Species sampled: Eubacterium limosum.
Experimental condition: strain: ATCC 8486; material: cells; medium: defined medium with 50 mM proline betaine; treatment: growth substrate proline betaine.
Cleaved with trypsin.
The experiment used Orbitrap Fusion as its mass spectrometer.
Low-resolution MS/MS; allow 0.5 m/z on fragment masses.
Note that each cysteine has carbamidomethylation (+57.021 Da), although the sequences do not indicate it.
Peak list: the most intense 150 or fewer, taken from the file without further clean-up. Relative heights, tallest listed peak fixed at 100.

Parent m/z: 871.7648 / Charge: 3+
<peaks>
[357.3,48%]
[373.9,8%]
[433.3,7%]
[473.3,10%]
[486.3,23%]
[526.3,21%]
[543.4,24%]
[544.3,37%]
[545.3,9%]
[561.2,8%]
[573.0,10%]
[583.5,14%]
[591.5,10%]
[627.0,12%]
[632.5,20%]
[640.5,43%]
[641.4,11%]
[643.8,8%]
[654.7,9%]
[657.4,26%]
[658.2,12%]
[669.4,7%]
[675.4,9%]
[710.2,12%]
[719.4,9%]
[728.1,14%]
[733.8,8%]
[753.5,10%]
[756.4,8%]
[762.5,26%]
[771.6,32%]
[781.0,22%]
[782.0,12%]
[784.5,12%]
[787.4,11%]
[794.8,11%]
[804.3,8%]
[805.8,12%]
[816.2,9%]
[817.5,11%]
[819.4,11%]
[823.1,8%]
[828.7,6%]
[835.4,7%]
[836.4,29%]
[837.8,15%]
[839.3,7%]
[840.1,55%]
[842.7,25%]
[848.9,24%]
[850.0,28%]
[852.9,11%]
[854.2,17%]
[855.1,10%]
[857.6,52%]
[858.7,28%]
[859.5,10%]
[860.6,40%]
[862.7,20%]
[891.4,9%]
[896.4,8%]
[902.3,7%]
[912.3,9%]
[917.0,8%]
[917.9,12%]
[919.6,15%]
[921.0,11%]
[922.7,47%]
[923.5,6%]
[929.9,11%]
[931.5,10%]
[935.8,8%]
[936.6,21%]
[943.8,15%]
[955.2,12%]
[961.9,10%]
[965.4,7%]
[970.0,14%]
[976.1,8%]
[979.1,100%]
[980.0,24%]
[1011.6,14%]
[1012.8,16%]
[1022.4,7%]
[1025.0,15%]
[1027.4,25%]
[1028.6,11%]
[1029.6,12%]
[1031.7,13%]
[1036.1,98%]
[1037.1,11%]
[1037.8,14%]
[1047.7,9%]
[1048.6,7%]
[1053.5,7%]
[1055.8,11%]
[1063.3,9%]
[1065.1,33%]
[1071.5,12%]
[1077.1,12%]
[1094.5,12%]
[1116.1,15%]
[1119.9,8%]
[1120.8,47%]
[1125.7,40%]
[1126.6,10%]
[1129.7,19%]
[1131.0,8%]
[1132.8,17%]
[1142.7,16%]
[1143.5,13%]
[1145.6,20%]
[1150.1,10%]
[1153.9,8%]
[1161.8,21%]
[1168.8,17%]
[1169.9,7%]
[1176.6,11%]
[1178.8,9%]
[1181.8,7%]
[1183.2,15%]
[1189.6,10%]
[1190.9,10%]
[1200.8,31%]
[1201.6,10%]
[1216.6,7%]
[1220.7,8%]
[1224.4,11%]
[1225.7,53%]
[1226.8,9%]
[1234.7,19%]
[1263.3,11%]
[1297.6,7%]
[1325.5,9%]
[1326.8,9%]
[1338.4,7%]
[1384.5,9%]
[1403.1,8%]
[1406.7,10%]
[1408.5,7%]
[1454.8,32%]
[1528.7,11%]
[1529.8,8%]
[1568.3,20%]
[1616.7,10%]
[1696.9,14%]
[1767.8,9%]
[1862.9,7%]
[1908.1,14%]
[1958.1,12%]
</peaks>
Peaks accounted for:
357.3  y3 +PIK
486.3  y4 +E
543.4  y5 +G
657.4  y6 +N
473.3  b4
544.3  b5 +A
756.4  b7 +PD
857.6  b8 +T
1454.8  b13
728.1  b13++
784.5  b14++ +I
1696.9  b15 +E
848.9  b15++
922.7  b16++ +F
979.1  b17++ +L
753.5  y7-NH3
1029.6  y9-NH3
1142.7  y10-NH3
840.1  b15-H2O++
970.0  b17-H2O++
526.3  b5-H2O or y5-NH3
545.3  b5 iso1
658.2  y6 iso1
858.7  b8 iso1
1143.5  y10-NH3 iso1
Likeliest peptide: TLEEAPDTPEEIEIEFLNGEPIK
P(correct): 0.99
Also possible: none in contention
PTMs: none; Chemical formula: C116H181N25O43; Backbone bonds with an ion: 12 of 22; Source protein: Argininosuccinate synthase (argG, A0A1H0N1J3); Position in protein: 209-231; Taxon: Eubacterium limosum; Order not shown by the fragments: T1-E4, P6-D7, P9-E13, P21-K23